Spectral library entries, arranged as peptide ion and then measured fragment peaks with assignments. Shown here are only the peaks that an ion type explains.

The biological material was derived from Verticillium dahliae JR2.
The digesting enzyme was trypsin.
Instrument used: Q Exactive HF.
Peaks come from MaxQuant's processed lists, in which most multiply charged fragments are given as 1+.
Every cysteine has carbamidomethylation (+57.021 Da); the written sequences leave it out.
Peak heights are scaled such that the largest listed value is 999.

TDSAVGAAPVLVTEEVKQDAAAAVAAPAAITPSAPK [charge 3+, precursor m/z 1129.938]
240.135 36 internal AAP
244.166 68 y2
258.145 25 internal SAV
286.104 72 b3-H2O
304.114 51 b3
310.213 48 internal PVL
329.145 30 internal DAAA
353.219 21 internal PAAI
357.140 175 b4-H2O
373.172 31 internal DSAV
375.151 137 b4
409.281 34 internal PVLV
454.266 42 internal PAAIT
456.209 38 b5-H2O
474.219 88 b5
499.289 341 y5
513.229 27 b6-H2O
584.267 70 b7-H2O
600.336 174 y6
602.273 88 b7
639.368 21 internal PVLVTE
645.323 25 a8
655.304 114 b8-H2O
673.313 151 b8
713.421 52 y7
784.457 60 y8
855.495 25 y9
869.448 25 b10
952.547 999 y10
982.512 36 b11
1023.584 398 y11
1094.621 510 y12
1193.687 262 y13
1264.724 200 y14
1309.708 35 y27++
1335.762 155 y15
1393.779 40 y29++
1406.796 78 y16
1477.833 74 y17
1592.868 34 y18
1720.912 101 y19
1849.020 31 y20
1948.062 20 y21
2307.223 52 y24
2406.259 22 y25
2519.367 28 y26
2715.479 421 y28
2914.572 346 y31
3013.633 70 y32
Certainty: 99%

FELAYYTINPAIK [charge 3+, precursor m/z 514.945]
120.081 549 imm. F
129.102 102 y1-H2O
130.087 82 y1-NH3
136.076 999 imm. Y
141.102 33 internal PA-CO
147.113 131 y1
157.134 62 internal LA-CO
169.097 144 internal PA
185.128 52 internal LA
187.144 148 internal TI-CO
197.129 31 internal TI-H2O
207.112 62 internal AY-CO
212.103 125 internal NP
214.646 13 y4++
215.138 86 internal TI
228.134 66 internal IN
235.108 44 internal AY
242.186 14 y2-H2O
243.134 41 internal EL
249.124 252 a2
260.198 106 y2
277.118 315 b2
282.181 87 internal PAI
283.141 157 internal NPA
314.172 61 internal ELA
331.234 35 y3
348.192 39 internal LAY
390.202 218 b3
396.223 118 internal INPA
428.287 490 y4
433.242 22 a4
461.239 113 b4
477.235 16 internal ELAY
525.304 48 y5-NH3
542.330 371 y5
596.309 63 a5
624.303 74 b5
655.414 245 y6
738.458 11 y7-H2O
756.462 236 y7
901.514 99 y8-H2O
919.522 16 y8
1064.577 83 y9-H2O
Certainty: 99%

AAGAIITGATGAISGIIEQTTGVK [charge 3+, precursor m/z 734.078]
157.134 45 internal AI-CO
159.076 42 internal TG
173.129 46 internal IS-CO
185.127 34 internal AI
197.128 24 internal IT-H2O
200.103 189 b3
201.124 67 internal IS
212.103 25 internal QT-H2O
215.141 75 internal IT
230.113 68 internal QT
240.135 44 internal ISG-H2O
242.150 82 internal GAI
243.147 147 a4
258.145 110 internal ISG
271.140 440 b4
284.197 48 internal GII
285.193 49 y3-H2O
303.203 174 y3
313.188 107 internal AGAI
343.197 39 internal ITGA
356.229 164 a5
384.225 393 b5
404.251 162 y4
438.245 47 y8++
469.313 50 a6
497.310 133 b6
505.300 208 y5
598.349 52 b7
616.329 94 y6-NH3
633.357 328 y6
655.376 51 b8
726.410 100 b9
744.390 126 y7-H2O
762.399 887 y7
866.472 68 b11-H2O
875.485 999 y8
884.483 122 b11
937.511 121 b12-H2O
955.519 397 b12
988.565 233 y9
1045.589 531 y10
1050.589 23 b13-H2O
1068.595 75 b13
1114.599 36 y11-H2O
1132.621 773 y11
1194.638 67 b15-H2O
1212.644 67 b15
1245.716 95 y12
Certainty: 99%